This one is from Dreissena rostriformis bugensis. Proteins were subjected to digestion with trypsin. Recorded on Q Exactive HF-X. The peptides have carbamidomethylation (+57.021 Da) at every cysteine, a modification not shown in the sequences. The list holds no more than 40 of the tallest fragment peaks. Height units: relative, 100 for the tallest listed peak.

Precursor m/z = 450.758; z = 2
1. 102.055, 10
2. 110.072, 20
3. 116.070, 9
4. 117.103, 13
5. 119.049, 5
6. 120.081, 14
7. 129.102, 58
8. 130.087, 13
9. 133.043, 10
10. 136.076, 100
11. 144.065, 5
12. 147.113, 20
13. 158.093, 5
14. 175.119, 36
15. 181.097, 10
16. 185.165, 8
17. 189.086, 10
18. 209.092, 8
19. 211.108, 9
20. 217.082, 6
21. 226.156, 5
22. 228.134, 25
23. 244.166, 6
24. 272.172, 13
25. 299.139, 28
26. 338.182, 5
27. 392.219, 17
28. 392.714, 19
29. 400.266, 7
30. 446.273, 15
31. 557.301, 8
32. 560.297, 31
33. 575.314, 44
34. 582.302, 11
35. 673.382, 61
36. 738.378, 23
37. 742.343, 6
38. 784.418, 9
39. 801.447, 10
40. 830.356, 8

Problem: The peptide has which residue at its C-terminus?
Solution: The residue is arginine (R).

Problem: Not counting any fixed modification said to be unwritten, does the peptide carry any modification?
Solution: None to report.

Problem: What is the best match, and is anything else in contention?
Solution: VQICKPR
How sure: near certain
Also possible: none in contention

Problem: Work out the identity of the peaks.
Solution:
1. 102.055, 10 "unassigned"
2. 110.072, 20 "unassigned"
3. 116.070, 9 "unassigned"
4. 117.103, 13 "unassigned"
5. 119.049, 5 "unassigned"
6. 120.081, 14 "unassigned"
7. 129.102, 58 "unassigned"
8. 130.087, 13 "unassigned"
9. 133.043, 10 "immonium C(cam)"
10. 136.076, 100 "unassigned"
11. 144.065, 5 "unassigned"
12. 147.113, 20 "unassigned"
13. 158.093, 5 "y1-NH3"
14. 175.119, 36 "y1"
15. 181.097, 10 "unassigned"
16. 185.165, 8 "unassigned"
17. 189.086, 10 "unassigned"
18. 209.092, 8 "unassigned"
19. 211.108, 9 "b2-NH3"
20. 217.082, 6 "unassigned"
21. 226.156, 5 "unassigned"
22. 228.134, 25 "b2"
23. 244.166, 6 "unassigned"
24. 272.172, 13 "y2"
25. 299.139, 28 "unassigned"
26. 338.182, 5 "unassigned"
27. 392.219, 17 "unassigned"
28. 392.714, 19 "y6-NH3 2+"
29. 400.266, 7 "y3"
30. 446.273, 15 "unassigned"
31. 557.301, 8 "unassigned"
32. 560.297, 31 "y4"
33. 575.314, 44 "unassigned"
34. 582.302, 11 "unassigned"
35. 673.382, 61 "y5"
36. 738.378, 23 "unassigned"
37. 742.343, 6 "unassigned"
38. 784.418, 9 "y6-NH3"
39. 801.447, 10 "y6"
40. 830.356, 8 "unassigned"

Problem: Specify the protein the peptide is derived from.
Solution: phosphoenolpyruvate carboxykinase (GTP) (DPMN_174514, A0A9D4E6I1, Dreissena polymorpha), residues 53 to 59.

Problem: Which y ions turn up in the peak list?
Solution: y1, y2, y3, y4, y5 and y6.

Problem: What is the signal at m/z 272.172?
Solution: The signal at m/z 272.172 is annotated y2: the last 2 residues (PR), charge 1+.